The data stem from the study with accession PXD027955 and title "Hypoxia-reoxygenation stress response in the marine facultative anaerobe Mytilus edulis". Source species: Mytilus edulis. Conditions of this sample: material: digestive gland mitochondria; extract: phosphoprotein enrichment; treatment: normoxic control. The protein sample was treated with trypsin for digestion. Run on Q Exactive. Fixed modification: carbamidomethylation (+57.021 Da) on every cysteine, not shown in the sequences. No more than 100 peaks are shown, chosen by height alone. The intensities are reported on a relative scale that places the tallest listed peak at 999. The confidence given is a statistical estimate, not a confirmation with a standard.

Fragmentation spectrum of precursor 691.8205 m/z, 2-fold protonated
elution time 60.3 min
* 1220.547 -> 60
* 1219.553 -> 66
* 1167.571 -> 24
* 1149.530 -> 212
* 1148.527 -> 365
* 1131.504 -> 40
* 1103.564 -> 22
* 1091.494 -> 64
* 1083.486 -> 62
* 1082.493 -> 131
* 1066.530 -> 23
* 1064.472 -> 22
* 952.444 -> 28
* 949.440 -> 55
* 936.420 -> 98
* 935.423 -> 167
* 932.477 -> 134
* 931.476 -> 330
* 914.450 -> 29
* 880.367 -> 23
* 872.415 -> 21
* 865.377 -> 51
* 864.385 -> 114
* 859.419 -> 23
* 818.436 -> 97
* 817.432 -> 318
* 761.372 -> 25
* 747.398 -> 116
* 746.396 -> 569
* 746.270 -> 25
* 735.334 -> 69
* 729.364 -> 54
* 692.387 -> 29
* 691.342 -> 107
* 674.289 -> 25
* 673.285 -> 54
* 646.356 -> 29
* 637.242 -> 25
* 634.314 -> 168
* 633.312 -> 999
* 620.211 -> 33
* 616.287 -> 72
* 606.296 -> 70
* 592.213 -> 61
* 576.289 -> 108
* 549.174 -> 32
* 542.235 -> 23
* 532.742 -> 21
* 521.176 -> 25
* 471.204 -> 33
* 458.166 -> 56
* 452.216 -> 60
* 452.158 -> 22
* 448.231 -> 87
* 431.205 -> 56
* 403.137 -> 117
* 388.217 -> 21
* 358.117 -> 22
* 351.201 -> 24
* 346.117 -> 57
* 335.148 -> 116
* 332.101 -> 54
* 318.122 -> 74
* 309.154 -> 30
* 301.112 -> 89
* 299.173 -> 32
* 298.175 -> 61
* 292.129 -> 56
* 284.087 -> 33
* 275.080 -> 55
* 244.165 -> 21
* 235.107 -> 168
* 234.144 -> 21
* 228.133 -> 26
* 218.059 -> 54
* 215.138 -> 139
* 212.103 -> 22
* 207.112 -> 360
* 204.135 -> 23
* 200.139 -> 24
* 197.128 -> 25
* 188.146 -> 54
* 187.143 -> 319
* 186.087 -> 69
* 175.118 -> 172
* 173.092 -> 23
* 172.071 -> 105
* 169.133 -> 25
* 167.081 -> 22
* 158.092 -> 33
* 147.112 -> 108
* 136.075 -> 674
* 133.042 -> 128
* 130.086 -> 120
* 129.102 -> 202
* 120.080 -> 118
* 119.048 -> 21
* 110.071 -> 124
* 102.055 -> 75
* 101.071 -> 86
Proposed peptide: YAGCNAIGQLCR - 0.99
Mods: only the fixed ones; Elemental formula: C56H91N19O18S2; Precursor mass error: +2.4 ppm; Residues whose order the peaks leave open: none
Matched peaks: 633.31 [y(5)]; 136.08 [imm Y]; 746.40 [y(6)]; 1148.53 [y(10)]; 207.11 [a(2)]; 931.48 [y(8)]; 817.43 [y(7)]; 1149.53 [y(10) isotope]; 175.12 [y(1)]; 634.31 [y(5) isotope]; 235.11 [b(2)]; 932.48 [y(8) isotope]; 133.04 [imm C(cam)]; 403.14 [internal AGCN]; 335.15 [y(2)]; 747.40 [y(6) isotope]; 576.29 [y(4)]; 818.44 [y(7) isotope]; 448.23 [y(3)]; 101.07 [imm Q]; 318.12 [y(2)-NH3]; 616.29 [y(5)-NH3]; 186.09 [internal NA]; 1219.55 [y(11)]; 1091.49 [y(9)]; 1220.55 [y(11) isotope]; 346.12 [internal CNA]; 292.13 [b(3)]; 431.21 [y(3)-NH3]; 275.08 [internal CN]; 332.10 [internal GCN]; 729.36 [y(6)-NH3]; 218.06 [internal GC]; 1131.50 [y(10)-NH3]; 620.21 [b(6)-NH3]; 158.09 [y(1)-NH3]; 549.17 [b(5)-NH3]; 299.17 [internal NAI]; 914.45 [y(8)-NH3]; 637.24 [b(6)]; 452.16 [b(4)]